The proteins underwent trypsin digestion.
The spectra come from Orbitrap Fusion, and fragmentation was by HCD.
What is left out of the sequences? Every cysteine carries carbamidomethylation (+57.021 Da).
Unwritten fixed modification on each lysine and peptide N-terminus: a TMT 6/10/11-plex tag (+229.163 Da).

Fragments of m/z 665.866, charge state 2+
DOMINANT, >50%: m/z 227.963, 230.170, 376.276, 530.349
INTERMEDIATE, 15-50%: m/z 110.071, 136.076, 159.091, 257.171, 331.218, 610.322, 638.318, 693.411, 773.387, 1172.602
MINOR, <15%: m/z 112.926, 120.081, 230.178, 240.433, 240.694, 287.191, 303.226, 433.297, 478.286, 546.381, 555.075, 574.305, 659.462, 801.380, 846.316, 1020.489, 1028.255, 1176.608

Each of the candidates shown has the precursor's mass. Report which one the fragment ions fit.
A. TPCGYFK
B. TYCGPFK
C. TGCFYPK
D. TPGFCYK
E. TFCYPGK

TFCYPGK, candidate E. Matched b and y ions per candidate: 2 for A, 2 for B, 2 for C, 2 for D and 8 for E.

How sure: very high, 99%
Marked peaks:
ion	m/z
immonium F	120.08
immonium Y	136.08
intact tag	230.17
a1	303.23
b1	331.22
y1	376.28
y2	433.30
b2	478.29
y3	530.35
a3	610.32
b3	638.32
y4	693.41
a4	773.39
b4	801.38